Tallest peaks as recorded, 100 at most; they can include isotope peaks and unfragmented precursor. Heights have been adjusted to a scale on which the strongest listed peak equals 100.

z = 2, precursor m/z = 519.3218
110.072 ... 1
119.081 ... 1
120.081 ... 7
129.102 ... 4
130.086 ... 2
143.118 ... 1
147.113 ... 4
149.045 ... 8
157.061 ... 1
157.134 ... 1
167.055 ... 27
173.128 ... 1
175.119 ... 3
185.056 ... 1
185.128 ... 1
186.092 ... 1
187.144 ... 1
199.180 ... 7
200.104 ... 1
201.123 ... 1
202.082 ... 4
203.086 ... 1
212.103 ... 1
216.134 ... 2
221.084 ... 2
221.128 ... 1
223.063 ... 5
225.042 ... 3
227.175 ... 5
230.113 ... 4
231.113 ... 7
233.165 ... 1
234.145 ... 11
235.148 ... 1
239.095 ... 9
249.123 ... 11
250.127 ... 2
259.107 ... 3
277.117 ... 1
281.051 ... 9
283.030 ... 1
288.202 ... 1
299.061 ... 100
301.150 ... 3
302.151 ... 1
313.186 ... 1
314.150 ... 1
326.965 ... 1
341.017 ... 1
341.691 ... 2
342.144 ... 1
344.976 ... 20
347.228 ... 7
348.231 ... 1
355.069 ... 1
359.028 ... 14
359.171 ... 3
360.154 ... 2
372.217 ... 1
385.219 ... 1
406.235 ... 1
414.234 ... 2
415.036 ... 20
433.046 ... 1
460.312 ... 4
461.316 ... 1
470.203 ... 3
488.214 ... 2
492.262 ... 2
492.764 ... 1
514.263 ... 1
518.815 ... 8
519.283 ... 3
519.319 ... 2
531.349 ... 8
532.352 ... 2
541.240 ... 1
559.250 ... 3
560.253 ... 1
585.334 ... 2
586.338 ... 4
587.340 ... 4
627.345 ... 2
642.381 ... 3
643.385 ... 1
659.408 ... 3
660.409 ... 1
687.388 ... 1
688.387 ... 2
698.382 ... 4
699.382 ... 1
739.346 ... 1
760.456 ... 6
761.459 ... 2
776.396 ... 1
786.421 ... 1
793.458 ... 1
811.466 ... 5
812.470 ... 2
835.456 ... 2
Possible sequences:
1) LLLAIEHTK | 90%
PTMs: none
Elemental formula: C48H84N12O13
Theoretical neutral mass: 1036.6281 Da
Error: +0.9 ppm
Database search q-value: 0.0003
Taxon: Phaffia rhodozyma
Fragment ions: 147.113: y1, 385.219: y3, 514.263: y4, 627.345: y5, 698.382: y6, 811.466: y7, 406.235: y7^2, 227.175: b2, 129.102: y1-H2O, 130.086: y1-NH3, 249.123: y4-NH3^2, 793.458: y7-H2O, 199.180: a2, 519.319: precursor^2, 110.072: immonium H, 699.382: y6 M+1, 812.470: y7 M+1
Probably co-isolated: EFTQAIISK (2+), giving 234.145: y2, 277.117: b2, 347.228: y3, 460.312: y4, 531.349: y5, 659.408: y6, 760.456: y7

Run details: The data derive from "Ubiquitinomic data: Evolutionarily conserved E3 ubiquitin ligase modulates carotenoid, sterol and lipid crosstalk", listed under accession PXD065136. The specimen is from Phaffia rhodozyma. Peptides were generated by digestion with trypsin. Fragmentation by HCD; spectra measured on Q Exactive HF-X.